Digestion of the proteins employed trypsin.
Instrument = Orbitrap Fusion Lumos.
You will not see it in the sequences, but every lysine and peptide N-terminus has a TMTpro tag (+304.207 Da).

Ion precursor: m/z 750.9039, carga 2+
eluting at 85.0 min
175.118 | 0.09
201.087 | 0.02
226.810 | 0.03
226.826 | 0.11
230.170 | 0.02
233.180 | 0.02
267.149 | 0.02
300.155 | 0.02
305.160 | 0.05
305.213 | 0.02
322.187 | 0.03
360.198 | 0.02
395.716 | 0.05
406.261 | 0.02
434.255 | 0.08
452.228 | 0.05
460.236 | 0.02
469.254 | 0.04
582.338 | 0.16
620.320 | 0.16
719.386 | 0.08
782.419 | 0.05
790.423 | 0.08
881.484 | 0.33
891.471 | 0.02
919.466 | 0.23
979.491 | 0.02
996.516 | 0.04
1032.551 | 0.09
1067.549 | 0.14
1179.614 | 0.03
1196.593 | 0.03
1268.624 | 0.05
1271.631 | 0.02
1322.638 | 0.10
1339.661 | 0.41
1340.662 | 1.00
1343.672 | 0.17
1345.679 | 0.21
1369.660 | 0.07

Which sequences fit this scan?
{"EADVAEIFFR": "99%"}

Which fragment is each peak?
175.118 = y1, 201.087 = int(AE), 300.155 = int(VAE), 305.160 = y2-NH3, 305.213 = cleaved tag, 322.187 = y2, 406.261 = a1, 434.255 = b1, 452.228 = y3-NH3, 469.254 = y3, 582.338 = y4, 620.320 = b3, 719.386 = b4, 782.419 = y6, 790.423 = b5, 881.484 = y7, 891.471 = a6, 919.466 = b6, 979.491 = y8-NH3, 996.516 = y8, 1032.551 = b7, 1067.549 = y9, 1179.614 = b8

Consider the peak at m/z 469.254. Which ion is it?
The peak at m/z 469.254 belongs to y3, i.e. the last 3 residues (FFR), charge 1+.

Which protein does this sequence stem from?
PilZ domain-containing protein (Bd3100, Q6MIQ1), residues 158 to 167.